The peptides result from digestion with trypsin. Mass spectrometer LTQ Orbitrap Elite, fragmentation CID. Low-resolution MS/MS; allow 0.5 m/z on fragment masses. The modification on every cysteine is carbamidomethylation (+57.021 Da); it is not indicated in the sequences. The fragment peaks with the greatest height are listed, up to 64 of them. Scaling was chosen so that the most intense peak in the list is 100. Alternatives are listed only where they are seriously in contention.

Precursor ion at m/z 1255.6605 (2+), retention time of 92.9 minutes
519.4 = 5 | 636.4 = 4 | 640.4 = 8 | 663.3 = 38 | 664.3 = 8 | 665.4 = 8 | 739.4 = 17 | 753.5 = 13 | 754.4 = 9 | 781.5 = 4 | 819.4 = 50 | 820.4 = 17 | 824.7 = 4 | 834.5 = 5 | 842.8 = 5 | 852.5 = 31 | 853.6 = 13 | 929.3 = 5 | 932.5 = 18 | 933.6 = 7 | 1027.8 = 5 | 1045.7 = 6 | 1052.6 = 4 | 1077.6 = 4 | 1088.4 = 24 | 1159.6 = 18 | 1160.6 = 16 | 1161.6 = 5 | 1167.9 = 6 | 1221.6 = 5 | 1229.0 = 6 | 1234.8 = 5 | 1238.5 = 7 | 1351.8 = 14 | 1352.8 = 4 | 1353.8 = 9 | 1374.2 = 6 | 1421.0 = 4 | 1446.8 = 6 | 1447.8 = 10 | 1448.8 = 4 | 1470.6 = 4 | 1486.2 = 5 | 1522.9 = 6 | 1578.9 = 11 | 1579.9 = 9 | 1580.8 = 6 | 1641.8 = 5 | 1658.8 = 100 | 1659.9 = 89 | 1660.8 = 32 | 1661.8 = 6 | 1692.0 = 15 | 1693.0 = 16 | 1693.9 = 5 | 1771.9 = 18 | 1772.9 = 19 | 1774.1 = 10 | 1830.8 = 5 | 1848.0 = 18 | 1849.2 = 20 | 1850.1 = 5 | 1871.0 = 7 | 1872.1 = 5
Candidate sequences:
1. VAALVGEVLPDGMVNIIGVGSCPSR [fairly high]
Modified residues: only the fixed ones
Elemental formula: C108H184N30O34S2
Calculated mass: 2509.3033 Da
Precursor error: +1.3 ppm
Explained intensity: 75%
Bond coverage: 11 of 24
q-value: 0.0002
Observed mass: 2509.306 Da
Order not fixed by the main ion series: V1-E7, G12-V14, G18-V19, G20-S21, C22-R25
What each peak is: 519.4 y4, 663.3 y6, 819.4 y8, 932.5 y9, 1045.7 y10, 1159.6 y11, 1446.8 y14, 781.5 y15^2, 1658.8 y16, 1771.9 y17, 1871.0 y18, 640.4 b7, 739.4 b8, 852.5 b9, 1351.8 b14, 1578.9 b16, 1692.0 b17, 1848.0 b19, 1641.8 y16-NH3, 834.5 b9-H2O, 1234.8 b13-H2O, 1447.8 b15-H2O, 824.7 a9, 664.3 y6 isotope, 820.4 y8 isotope, 853.6 b9 isotope, 933.6 y9 isotope, 1160.6 y11 isotope, 1352.8 b14 isotope, 1579.9 b16 isotope, 1659.9 y16 isotope, 1693.0 b17 isotope, 1772.9 y17 isotope, 1849.2 b19 isotope, 1872.1 y18 isotope